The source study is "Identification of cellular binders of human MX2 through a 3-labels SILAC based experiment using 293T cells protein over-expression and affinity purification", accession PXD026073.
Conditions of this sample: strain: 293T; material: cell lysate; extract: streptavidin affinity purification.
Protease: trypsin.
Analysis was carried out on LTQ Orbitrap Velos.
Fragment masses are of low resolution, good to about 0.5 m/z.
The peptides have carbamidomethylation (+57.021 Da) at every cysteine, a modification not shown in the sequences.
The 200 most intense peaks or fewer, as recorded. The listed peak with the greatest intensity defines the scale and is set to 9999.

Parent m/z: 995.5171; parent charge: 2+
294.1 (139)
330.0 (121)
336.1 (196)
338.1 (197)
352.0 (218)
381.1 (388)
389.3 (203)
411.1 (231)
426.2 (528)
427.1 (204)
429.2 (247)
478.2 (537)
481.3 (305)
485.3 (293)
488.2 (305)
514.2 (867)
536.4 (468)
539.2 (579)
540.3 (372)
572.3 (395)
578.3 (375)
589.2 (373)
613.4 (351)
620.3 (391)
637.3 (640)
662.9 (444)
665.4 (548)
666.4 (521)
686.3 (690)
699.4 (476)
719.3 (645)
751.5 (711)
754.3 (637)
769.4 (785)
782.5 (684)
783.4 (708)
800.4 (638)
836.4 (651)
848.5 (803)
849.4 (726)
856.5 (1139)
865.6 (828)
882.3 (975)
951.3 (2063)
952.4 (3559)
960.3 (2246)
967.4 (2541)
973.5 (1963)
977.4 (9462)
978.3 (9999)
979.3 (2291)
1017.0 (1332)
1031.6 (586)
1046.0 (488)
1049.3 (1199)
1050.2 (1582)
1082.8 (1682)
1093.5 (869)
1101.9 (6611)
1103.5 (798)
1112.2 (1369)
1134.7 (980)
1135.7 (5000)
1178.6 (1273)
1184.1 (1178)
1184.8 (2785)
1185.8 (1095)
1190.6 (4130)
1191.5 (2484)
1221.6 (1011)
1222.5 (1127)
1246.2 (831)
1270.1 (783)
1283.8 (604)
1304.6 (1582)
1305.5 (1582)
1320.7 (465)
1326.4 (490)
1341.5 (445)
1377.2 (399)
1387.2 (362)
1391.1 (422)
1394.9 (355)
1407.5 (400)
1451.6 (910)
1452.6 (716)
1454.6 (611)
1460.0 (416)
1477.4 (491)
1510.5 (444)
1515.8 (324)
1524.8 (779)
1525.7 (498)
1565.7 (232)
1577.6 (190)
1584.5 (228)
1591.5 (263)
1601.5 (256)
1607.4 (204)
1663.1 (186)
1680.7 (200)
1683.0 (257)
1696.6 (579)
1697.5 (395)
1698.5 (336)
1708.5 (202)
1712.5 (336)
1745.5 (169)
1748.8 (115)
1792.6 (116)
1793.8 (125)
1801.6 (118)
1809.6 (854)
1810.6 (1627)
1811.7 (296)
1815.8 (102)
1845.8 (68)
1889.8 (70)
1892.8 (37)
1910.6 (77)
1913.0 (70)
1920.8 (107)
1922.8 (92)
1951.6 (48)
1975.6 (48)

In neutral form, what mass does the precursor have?
By the relation M = (m/z − 1.00728) × 2, M is 1989.020 Da.

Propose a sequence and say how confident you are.
DYFLFNPVTDIEEIIR(+6)
Estimated probability: 99%

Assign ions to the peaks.
978.3 b8-H2O, 977.4 y8-NH3, 1190.6 y10, 1191.5 y10 isotope, 979.3 b8-H2O isotope, 1304.6 y11, 1305.5 y11 isotope, 856.5 y14++, 1451.6 y12, 1093.5 y9, 1452.6 y12 isotope, 783.4 b6-NH3, 686.3 b5, 800.4 b6, 1454.6 b12, 539.2 b4, 665.4 y5, 426.2 b3, 536.4 y4, 1565.7 b13-H2O, 427.1 b3 isotope, 389.3 y3-H2O, 294.1 y2

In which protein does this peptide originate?
Mitochondrial adenyl nucleotide antiporter SLC25A24 (SLC25A24, Q6NUK1), residues 149 to 164.

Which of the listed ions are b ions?
b3, b4, b5, b6 and b12.